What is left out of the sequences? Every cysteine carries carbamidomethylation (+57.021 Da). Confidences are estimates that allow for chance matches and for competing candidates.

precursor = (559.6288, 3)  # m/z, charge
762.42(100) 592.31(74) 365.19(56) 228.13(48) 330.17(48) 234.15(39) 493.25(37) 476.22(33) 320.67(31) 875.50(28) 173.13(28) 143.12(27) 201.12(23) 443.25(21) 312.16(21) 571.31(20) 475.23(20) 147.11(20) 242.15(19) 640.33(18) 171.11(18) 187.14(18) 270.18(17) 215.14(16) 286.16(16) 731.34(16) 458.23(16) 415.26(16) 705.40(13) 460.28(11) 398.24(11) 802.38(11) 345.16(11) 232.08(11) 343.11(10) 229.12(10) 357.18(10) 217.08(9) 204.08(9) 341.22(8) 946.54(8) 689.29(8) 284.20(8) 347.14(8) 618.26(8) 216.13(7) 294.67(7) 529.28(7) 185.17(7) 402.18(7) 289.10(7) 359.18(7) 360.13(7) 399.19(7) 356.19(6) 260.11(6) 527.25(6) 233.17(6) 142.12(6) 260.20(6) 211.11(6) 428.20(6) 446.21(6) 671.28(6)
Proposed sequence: ITDLQCALGIVQMSK, probability 99%
Explained intensity: 82%
Cleavages seen: 13 of 14
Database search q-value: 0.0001
Order not fixed by the main ion series: I1-T2
Identified fragments:
m/z 147.11: y1
m/z 234.15: y2
m/z 365.19: y3
m/z 493.25: y4
m/z 592.31: y5
m/z 705.40: y6
m/z 762.42: y7
m/z 875.50: y8
m/z 946.54: y9
m/z 215.14: b2
m/z 330.17: b3
m/z 443.25: b4
m/z 571.31: b5
m/z 731.34: b6
m/z 802.38: b7
m/z 216.13: y2-H2O
m/z 475.23: y4-H2O
m/z 476.22: y4-NH3
m/z 312.16: b3-H2O
m/z 187.14: a2
m/z 415.26: a4
m/z 143.12: int(LG-CO)
m/z 171.11: int(LG)
m/z 201.12: int(DL-CO)
m/z 204.08: int(CA-CO)
m/z 217.08: int(TD)
m/z 228.13: int(VQ)
m/z 229.12: int(DL)
m/z 232.08: int(CA)
m/z 242.15: int(LQ)
m/z 260.11: int(QM)
m/z 270.18: int(GIV)
m/z 284.20: int(LGI)
m/z 289.10: int(QC)
m/z 341.22: int(IVQ)
m/z 345.16: int(CAL)
m/z 347.14: int(QMS)
m/z 357.18: int(DLQ)
m/z 359.18: int(VQM)
m/z 360.13: int(QCA)
m/z 398.24: int(GIVQ)
m/z 402.18: int(LQC)
m/z 446.21: int(VQMS)
m/z 458.23: int(TDLQ)

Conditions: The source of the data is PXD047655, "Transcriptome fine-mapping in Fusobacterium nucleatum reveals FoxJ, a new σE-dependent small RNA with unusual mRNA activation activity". The sample was prepared from Fusobacterium nucleatum subsp. nucleatum ATCC 23726. Sample details: strain: ATCC 23726; material: cells; genome: NZ_CP028109.1. The enzyme used for digestion was trypsin. Recorded with HCD fragmentation (instrument: Orbitrap Fusion).